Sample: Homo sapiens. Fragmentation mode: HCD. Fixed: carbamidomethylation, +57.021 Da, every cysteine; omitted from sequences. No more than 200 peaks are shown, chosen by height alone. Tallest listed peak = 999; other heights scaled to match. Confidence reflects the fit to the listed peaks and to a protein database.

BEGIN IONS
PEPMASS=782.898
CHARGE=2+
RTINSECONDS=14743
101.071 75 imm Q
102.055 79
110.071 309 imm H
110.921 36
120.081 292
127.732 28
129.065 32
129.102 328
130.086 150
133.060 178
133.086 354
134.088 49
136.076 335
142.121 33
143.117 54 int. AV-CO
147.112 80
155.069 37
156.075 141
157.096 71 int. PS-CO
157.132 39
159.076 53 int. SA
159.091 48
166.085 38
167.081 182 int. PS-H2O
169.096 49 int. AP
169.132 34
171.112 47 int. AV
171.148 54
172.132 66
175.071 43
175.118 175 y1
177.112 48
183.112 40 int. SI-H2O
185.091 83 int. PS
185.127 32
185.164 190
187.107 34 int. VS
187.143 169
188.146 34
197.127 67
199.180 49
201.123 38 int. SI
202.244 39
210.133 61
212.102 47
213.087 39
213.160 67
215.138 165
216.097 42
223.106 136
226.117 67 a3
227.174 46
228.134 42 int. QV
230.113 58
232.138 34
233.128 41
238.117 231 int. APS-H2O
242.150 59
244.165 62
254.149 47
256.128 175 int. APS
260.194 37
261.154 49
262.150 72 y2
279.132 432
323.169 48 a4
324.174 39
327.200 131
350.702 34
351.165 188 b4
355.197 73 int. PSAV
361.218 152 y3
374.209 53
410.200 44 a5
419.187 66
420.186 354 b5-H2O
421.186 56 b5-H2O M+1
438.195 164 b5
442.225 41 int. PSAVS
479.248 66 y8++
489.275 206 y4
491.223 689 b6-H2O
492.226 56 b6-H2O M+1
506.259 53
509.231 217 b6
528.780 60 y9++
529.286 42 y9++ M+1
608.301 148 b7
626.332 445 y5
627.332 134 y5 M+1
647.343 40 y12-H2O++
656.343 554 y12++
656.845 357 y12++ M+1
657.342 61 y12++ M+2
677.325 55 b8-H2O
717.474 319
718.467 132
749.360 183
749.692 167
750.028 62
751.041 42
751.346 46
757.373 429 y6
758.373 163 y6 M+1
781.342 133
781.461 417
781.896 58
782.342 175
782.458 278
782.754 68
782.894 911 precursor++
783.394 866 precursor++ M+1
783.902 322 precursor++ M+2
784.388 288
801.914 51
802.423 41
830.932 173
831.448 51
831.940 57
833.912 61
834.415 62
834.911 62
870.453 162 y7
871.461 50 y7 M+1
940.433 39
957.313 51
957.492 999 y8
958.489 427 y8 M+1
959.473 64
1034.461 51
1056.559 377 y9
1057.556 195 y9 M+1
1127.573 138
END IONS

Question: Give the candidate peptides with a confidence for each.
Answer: [Gln->pyro-Glu]-QAAPSAVSIMHQVSR [99%]